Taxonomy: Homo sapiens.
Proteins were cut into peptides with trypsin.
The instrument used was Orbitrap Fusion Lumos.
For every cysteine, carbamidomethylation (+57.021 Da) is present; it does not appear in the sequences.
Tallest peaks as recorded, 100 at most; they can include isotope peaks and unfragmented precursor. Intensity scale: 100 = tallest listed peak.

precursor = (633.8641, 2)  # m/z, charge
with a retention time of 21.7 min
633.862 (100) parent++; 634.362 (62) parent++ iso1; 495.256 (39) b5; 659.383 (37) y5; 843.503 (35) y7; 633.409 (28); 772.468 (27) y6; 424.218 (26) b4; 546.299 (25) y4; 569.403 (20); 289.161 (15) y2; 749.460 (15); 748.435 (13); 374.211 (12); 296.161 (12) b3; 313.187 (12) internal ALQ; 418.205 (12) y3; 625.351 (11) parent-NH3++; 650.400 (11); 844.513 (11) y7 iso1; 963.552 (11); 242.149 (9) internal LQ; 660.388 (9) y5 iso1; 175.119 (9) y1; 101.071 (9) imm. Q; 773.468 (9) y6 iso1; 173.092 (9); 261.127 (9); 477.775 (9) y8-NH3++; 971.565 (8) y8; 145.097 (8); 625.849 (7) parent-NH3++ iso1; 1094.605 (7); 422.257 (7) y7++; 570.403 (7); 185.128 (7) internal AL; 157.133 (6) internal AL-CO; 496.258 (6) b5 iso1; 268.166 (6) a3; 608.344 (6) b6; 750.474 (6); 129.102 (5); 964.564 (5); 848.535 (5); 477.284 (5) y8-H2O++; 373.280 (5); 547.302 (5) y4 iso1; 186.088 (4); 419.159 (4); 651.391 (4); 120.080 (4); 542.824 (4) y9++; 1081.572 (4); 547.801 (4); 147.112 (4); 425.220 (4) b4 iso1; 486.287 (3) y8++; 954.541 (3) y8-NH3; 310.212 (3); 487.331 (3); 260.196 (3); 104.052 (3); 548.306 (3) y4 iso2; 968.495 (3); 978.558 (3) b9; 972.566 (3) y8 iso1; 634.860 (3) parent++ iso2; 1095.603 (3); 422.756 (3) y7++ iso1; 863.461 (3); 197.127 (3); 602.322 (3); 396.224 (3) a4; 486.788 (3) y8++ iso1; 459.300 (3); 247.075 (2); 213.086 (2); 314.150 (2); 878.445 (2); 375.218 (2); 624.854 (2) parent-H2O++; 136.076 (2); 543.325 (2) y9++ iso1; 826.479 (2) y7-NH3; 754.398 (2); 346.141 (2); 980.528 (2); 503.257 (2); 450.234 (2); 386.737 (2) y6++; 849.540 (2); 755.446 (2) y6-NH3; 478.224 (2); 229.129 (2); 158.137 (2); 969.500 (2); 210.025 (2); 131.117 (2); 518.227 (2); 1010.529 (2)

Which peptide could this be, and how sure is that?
{"[Gln->pyro-Glu]-QALQALLKENR": 0.99}